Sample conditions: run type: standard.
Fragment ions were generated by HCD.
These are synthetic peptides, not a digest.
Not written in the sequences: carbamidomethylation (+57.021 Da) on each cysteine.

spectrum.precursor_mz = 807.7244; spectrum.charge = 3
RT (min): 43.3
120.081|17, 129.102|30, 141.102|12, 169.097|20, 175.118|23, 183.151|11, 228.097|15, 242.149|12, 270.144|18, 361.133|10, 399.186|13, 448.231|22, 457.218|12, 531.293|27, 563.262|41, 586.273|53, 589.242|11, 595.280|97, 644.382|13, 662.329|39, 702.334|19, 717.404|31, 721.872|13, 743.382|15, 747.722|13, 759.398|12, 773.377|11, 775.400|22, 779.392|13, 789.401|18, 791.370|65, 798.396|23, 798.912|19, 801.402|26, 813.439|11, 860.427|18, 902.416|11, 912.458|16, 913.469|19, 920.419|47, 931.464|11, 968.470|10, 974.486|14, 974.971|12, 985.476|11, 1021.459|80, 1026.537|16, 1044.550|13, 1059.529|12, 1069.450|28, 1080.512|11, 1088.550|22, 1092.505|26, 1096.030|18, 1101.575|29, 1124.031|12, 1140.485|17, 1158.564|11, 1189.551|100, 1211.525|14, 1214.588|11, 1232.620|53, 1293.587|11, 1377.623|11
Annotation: 175.12 y1+, 448.23 y3+, 563.26 y4+, 662.33 y5+, 791.37 y6+, 920.42 y7+, 1021.46 y8+, 1092.51 y9+, 1189.55 y10+, 595.28 y10++, 1377.62 y12+, 860.43 y15++, 974.49 y17++, 1088.55 y19++, 361.13 b4+, 589.24 b6+, 702.33 b7+, 931.46 b9+, 1044.55 b10+, 1101.58 b11+, 1232.62 b12+, 1124.03 b21++, 902.42 y7-H2O+, 586.27 y10-H2O++, 1158.56 y21-H2O++, 228.10 b3-H2O+, 913.47 b9-H2O+, 1026.54 b10-H2O+, 1214.59 b12-H2O+, 141.10 internal PA-CO, 169.10 internal PA, 270.14 internal PAT, 399.19 internal PATE
Likeliest peptide: SSADLDLKTIGMPATEEVDCIR (confident, 99%)
Chemical formula: C100H169N27O38S2
Error: -2.0 ppm
Intensity explained: 66%
Backbone bonds with an ion: 17 of 21
Order not shown by the fragments: S1-A3, K8-T9, C20-I21